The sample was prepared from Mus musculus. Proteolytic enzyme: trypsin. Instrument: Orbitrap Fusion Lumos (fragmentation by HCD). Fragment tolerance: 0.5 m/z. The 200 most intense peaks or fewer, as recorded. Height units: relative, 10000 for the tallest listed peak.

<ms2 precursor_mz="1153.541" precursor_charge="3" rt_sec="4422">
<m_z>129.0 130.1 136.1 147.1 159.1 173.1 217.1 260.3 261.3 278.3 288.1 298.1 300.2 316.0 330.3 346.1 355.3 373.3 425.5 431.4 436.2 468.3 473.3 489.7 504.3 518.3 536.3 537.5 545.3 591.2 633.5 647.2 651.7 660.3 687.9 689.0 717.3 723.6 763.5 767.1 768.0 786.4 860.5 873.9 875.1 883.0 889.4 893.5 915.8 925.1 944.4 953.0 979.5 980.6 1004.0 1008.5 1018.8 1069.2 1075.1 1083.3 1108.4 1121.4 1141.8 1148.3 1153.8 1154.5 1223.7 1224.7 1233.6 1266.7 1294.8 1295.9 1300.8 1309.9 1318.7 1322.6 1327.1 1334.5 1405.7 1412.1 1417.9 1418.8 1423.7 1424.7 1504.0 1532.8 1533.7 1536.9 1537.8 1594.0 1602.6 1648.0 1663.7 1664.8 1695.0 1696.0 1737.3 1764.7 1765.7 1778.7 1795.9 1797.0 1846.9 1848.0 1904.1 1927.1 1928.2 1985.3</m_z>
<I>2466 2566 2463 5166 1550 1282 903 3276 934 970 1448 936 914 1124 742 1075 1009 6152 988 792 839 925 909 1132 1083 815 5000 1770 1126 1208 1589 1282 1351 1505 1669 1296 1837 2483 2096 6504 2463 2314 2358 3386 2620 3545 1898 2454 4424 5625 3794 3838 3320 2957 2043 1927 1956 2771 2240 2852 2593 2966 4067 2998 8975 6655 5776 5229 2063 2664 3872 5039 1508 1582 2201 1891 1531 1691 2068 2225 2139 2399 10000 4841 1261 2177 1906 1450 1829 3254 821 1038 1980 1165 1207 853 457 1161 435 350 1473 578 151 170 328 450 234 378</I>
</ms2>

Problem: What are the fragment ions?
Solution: 1423.7 [y12] | 767.1 [b14++] | 373.3 [y3] | 1223.7 [y10] | 1224.7 [y10 13C] | 147.1 [y1] | 536.3 [y4] | 1424.7 [y12 13C] | 1294.8 [y11] | 953.0 [b18-H2O++] | 883.0 [b16++] | 873.9 [b16-H2O++] | 979.5 [y8] | 260.3 [y2] | 1594.0 [y14] | 1121.4 [y20++] | 1083.3 [b20++] | 1108.4 [y9] | 130.1 [y1-NH3] | 129.0 [y1-H2O] | 136.1 [Y immonium] | 786.4 [b7] | 1318.7 [b12] | 1532.8 [b14] | 763.5 [y6] | 1663.7 [b15] | 1018.8 [b19++] | 1533.7 [b14 13C] | 537.5 [y4 13C] | 159.1 [b2] | 1795.9 [y16] | 1536.9 [y13] | 1695.0 [y15] | 1664.8 [b15 13C] | 1764.7 [b16] | 355.3 [y3-H2O] | 1696.0 [y15 13C] | 436.2 [b4] | 518.3 [y4-H2O or b5-NH3] | 1797.0 [y16 13C] | 1927.1 [y17] | 1765.7 [b16 13C] | 1778.7 [y16-NH3] | 1928.2 [y17 13C]

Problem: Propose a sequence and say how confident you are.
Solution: SAYNVNHPNYGTVDMTTGIEADESENIYLIK
Posterior probability: 99%

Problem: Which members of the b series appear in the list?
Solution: b2, b4, b7, b12, b14, b15, b16, b19 and b20.